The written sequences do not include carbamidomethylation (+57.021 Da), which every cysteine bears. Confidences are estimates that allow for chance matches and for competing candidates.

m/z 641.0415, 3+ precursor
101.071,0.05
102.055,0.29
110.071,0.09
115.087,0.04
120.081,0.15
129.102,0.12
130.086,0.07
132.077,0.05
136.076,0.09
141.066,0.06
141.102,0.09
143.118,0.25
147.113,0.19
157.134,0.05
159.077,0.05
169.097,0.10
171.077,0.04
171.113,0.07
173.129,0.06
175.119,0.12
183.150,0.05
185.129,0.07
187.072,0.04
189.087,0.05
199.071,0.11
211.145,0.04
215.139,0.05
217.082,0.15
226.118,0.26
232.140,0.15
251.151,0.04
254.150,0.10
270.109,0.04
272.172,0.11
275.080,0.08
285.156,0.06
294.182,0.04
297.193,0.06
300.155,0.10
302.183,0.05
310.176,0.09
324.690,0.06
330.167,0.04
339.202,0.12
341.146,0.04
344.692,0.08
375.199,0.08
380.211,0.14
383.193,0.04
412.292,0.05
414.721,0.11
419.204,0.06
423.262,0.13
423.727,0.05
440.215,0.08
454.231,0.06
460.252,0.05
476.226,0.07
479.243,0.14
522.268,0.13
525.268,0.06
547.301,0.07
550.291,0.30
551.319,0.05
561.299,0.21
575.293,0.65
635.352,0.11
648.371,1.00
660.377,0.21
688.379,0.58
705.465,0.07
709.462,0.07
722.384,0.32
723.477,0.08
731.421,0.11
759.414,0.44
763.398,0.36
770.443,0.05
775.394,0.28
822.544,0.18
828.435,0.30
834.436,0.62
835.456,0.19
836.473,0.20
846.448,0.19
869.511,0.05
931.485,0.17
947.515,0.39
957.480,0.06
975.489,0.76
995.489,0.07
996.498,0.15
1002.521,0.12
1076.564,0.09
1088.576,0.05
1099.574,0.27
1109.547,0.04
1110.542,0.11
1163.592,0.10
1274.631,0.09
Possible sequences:
  IGKLPITVPAGVDVTIDGR, 99%
PTMs: none
Bond coverage: 11 of 18
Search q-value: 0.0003
Protein match: Large ribosomal subunit protein uL6 (rplF, D6B574)
Protein's organism: Streptomyces albidoflavus
Residues the ladder does not order: I1-G2, K3-L4, P5-T7, G11-V12, D13-V14, I16-D17
Fragment annotation:
141.10 b_3-H2O^2
143.12 a_2
171.11 b_2
175.12 y_1
232.14 y_2
412.29 b_4
460.25 y_4
550.29 y_11^2
561.30 y_5
705.47 b_7-H2O
723.48 b_7
775.39 y_7
822.54 b_8
931.49 y_9
1002.52 y_10
1099.57 y_11
Probably mixed in: RFDGVLASELADPQLYK, charge 3, m/z 641.34; its peaks: y_1 147.11, y_2 310.18, b_3 419.20, y_3 423.26, b_4 476.23, y_4 551.32, b_5 575.29, y_5 648.37, b_6 688.38, b_7 759.41, y_6 763.40, y_7 834.44, b_8 846.45, y_8 947.52, b_9 975.49, y_9 1076.56, b_10 1088.58, y_10 1163.59, b_12 1274.63

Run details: The peptides result from digestion with trypsin. Instrument: Orbitrap Exploris 480; fragmentation: HCD.